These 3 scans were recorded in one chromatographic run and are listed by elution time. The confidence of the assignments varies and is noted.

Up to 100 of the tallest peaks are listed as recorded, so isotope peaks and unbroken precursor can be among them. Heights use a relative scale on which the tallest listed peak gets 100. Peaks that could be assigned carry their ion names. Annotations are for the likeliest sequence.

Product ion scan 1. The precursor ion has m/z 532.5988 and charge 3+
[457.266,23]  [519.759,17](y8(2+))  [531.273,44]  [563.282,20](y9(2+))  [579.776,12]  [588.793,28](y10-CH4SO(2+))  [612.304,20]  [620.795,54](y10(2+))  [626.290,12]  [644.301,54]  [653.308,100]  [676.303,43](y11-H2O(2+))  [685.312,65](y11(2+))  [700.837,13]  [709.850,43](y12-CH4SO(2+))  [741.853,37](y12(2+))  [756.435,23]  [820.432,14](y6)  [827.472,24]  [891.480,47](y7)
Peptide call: LLEDSM[Oxidation]AEK[Carbamidomethyl]MLSR
P(correct): 0.40
Next best: LLEDSM[Oxidation]AEKM[Carbamidomethyl]LSR [0.20]; LLEDSM[Oxidation]AE[Carbamidomethyl]KMLSR [0.15]; anything else [0.25]

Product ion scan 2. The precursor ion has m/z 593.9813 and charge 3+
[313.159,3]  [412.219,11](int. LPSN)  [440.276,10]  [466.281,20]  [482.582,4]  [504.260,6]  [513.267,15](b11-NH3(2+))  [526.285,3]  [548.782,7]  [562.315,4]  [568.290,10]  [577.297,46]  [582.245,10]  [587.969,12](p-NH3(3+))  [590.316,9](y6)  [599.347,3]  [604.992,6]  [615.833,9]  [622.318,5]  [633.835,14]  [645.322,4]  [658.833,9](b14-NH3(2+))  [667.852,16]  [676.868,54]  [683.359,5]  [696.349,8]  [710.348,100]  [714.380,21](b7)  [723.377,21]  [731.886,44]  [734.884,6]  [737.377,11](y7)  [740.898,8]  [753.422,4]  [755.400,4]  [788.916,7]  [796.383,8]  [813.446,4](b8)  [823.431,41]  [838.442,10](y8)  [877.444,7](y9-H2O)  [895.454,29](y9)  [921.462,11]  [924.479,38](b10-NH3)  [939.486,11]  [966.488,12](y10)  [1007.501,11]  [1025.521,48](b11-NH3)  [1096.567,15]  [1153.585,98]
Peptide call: SSKLPSNVAGTFSGVAEK at M+1
P(correct): 0.80
Next best: anything else [0.20]

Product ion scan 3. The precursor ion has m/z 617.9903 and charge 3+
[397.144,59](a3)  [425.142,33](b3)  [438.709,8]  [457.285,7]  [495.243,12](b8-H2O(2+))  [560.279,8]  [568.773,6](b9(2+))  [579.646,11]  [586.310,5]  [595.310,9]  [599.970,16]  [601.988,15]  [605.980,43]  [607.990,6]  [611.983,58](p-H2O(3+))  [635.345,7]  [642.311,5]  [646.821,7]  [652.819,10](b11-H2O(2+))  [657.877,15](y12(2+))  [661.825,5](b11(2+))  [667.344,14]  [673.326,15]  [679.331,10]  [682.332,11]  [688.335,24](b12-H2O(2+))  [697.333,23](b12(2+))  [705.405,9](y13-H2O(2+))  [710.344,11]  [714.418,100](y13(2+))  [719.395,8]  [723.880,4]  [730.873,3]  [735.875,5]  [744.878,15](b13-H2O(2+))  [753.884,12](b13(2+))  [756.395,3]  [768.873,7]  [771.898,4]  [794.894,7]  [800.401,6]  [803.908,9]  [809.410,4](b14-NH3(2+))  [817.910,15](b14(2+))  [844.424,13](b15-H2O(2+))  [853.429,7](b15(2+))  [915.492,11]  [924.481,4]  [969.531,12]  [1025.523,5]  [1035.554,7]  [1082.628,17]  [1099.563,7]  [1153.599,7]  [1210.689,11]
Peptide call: DREIELRAEVSAIQAK, carrying an aluminium ion in place of three protons (+23.958 Da) at an undetermined site
P(correct): 0.90

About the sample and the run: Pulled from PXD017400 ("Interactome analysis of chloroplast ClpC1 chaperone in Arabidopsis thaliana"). The sample was sourced from Arabidopsis thaliana. Sample conditions: material: rosette leaf, StrepTactin affinity eluate. The enzyme used for digestion was trypsin. Instrument = Q Exactive.